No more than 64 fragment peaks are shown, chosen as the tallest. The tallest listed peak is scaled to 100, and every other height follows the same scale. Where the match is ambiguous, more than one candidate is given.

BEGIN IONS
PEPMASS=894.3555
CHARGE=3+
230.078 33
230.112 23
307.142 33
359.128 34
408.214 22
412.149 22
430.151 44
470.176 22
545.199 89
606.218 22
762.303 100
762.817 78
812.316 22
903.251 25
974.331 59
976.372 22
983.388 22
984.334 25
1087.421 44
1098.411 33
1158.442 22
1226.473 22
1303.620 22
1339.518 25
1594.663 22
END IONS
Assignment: [+57.0215]-DGAEDAQDDLAPSIQDDGC[+57.0215]ESGAC[+57.0215]K
Probability correct: 35%
Precursor neutral mass: 2680.045 Da
Ions assigned: y2 = 307.142; y12 = 1339.518; y14^2 = 762.303; y15 = 1594.663; y23^2 = 1226.473; b2 = 230.078; b4 = 430.151; b9 = 974.331; b10 = 1087.421; b11 = 1158.442; b4-H2O = 412.149

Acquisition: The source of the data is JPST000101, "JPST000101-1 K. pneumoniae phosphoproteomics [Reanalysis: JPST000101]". The origin of the sample is Klebsiella pneumoniae. The sample was digested using trypsin. Spectra from TripleTOF 5600.